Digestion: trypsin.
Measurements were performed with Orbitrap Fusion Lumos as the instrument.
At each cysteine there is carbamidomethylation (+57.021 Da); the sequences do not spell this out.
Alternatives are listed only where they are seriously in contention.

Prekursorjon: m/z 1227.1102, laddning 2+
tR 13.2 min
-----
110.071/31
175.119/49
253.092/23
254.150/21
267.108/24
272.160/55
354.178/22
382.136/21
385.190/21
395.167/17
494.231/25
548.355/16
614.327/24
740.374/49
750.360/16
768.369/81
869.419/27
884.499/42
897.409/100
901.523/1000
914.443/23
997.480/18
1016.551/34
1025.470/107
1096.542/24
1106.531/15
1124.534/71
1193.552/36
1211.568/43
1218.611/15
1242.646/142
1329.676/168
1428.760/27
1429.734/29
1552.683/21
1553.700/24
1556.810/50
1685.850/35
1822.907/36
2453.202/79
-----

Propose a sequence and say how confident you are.
GLTMLDHEQVSPEDPGAQFLIR
Probability correct: 0.99

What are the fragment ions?
* 110.071 = immonium H
* 175.119 = y1
* 253.092 = internal DH
* 254.150 = b3-H2O
* 267.108 = internal HE
* 272.160 = b3
* 354.178 = internal PGAQ
* 382.136 = internal DHE
* 385.190 = b4-H2O
* 395.167 = internal HEQ
* 494.231 = internal HEQV
* 548.355 = y4
* 614.327 = internal PGAQFL
* 740.374 = a7
* 750.360 = b7-H2O
* 768.369 = b7
* 869.419 = a8
* 884.499 = y8-NH3
* 897.409 = b8
* 901.523 = y8
* 997.480 = a9
* 1016.551 = y9
* 1025.470 = b9
* 1096.542 = a10
* 1106.531 = b10-H2O
* 1124.534 = b10
* 1193.552 = b11-H2O
* 1211.568 = b11
* 1242.646 = y11
* 1329.676 = y12
* 1552.683 = b14
* 1556.810 = y14
* 1685.850 = y15
* 1822.907 = y16
* 2453.202 = precursor

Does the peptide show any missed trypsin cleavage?
None were missed.